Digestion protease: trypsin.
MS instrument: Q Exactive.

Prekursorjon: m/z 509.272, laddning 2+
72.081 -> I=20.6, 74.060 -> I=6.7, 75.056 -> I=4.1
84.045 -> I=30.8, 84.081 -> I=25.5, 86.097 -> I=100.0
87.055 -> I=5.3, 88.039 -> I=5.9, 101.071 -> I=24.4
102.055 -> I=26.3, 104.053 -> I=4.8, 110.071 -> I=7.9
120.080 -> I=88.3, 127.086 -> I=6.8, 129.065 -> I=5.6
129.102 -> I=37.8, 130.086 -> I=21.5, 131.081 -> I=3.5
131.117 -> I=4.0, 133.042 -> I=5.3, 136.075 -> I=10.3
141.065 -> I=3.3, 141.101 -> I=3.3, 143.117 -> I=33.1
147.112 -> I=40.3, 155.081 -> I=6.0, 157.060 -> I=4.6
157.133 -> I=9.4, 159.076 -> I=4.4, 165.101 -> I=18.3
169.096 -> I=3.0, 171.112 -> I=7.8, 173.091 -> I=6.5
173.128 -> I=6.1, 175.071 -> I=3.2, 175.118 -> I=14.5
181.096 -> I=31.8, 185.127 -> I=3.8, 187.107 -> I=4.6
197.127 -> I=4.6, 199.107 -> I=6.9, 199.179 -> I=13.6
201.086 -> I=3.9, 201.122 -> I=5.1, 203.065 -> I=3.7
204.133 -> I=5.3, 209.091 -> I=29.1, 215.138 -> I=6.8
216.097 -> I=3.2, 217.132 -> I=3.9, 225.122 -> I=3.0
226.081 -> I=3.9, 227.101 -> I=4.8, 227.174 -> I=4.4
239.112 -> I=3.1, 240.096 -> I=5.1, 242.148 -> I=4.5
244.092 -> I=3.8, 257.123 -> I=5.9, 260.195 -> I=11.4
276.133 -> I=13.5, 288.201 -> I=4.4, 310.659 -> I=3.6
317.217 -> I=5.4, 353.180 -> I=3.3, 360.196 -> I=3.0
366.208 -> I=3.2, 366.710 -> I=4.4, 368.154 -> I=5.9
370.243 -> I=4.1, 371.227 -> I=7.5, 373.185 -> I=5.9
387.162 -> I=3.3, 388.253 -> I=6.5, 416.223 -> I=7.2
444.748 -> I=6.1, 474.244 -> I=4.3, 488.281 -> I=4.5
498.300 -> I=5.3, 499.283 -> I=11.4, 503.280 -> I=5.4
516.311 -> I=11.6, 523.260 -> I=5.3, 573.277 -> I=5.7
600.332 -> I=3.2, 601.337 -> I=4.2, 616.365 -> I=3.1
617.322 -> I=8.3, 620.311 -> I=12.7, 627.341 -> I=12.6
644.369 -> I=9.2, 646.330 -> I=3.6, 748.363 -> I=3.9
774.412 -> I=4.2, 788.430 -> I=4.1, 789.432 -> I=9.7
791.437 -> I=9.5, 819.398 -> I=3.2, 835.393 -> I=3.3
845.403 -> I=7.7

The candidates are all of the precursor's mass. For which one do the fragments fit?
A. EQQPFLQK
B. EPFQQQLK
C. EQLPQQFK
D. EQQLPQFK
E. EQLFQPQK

B, sequence EPFQQQLK. Matched b and y ions by option: 3 for A, 8 for B, 2 for C, 2 for D and 3 for E.

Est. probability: 99%
Fragment assignments: y1 at 147.112; y2 at 260.195; y3 at 388.253; y4 at 516.311; y5 at 644.369; y6 at 791.437; y7²⁺ at 444.748; b2 at 227.101; y1-H2O at 129.102; y1-NH3 at 130.086; y3-H2O at 370.243; y3-NH3 at 371.227; y4-H2O at 498.300; y4-NH3 at 499.283; y5-NH3 at 627.341; y6-NH3 at 774.412; b2-H2O at 209.091; a1 at 102.055; a2 at 199.107; internal PFQ at 373.185; E-H2O immonium at 84.045; K-NH3 immonium at 84.081; L/I immonium at 86.097; Q immonium at 101.071; F immonium at 120.080